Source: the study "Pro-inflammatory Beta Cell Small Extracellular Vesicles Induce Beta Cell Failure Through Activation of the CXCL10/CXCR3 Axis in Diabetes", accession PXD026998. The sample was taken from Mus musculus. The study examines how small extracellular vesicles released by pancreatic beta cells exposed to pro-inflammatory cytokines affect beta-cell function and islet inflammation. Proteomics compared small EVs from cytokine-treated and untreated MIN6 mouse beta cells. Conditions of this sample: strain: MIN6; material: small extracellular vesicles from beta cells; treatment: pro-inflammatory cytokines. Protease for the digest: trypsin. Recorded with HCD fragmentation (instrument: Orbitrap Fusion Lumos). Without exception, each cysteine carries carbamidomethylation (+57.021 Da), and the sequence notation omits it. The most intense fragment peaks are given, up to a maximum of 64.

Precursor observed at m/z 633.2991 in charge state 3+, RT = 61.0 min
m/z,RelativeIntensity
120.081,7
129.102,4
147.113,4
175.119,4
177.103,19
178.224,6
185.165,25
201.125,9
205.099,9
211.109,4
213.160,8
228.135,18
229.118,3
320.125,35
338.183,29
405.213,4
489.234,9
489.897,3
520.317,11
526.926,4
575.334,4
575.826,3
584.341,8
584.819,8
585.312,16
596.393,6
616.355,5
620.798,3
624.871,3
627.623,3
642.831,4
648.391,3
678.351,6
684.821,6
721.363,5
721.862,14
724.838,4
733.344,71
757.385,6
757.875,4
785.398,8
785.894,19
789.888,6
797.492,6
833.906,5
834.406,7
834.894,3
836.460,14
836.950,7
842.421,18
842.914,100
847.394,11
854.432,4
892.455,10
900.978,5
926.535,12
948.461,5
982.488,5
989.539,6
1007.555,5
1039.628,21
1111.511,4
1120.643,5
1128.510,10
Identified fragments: 175.119 = y1; 338.183 = y2; 854.432 = y6; 982.488 = y7; 1111.511 = y8; 684.821 = y10(2+); 733.344 = y11(2+); 789.888 = y12(2+); 526.926 = y12(3+); 847.394 = y13(2+); 205.099 = b2; 320.125 = b3; 724.838 = y11-17(2+); 177.103 = a2; 627.623 = parent-17(3+); 120.081 = immonium F
Assignment: GFDLPEQEQCLKDYR
Estimated probability: 99%
Mods: only the fixed ones
Elemental formula: C82H124N22O28S
Calculated mass: 1896.8676 Da
Precursor mass error: +4.1 ppm
Share of listed intensity explained: 32%
Cleavages seen: 9 of 14
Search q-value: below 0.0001
Protein match: Interferon gamma inducible protein 47 (Ifi47, Q99M59)
Position in protein: 308-322
Protein's organism: Mus musculus
Observed mass: 1896.875 Da
Residues the ladder does not order: G1-F2, E6-Q7, C10-D13
Likely co-fragmented peptide: VQIEHISSLIK, 2+, precursor 633.88. Ions: 147.113 = y1; 228.135 = b2; 797.492 = y7; 926.535 = y8; 1007.555 = b9; 1120.643 = b10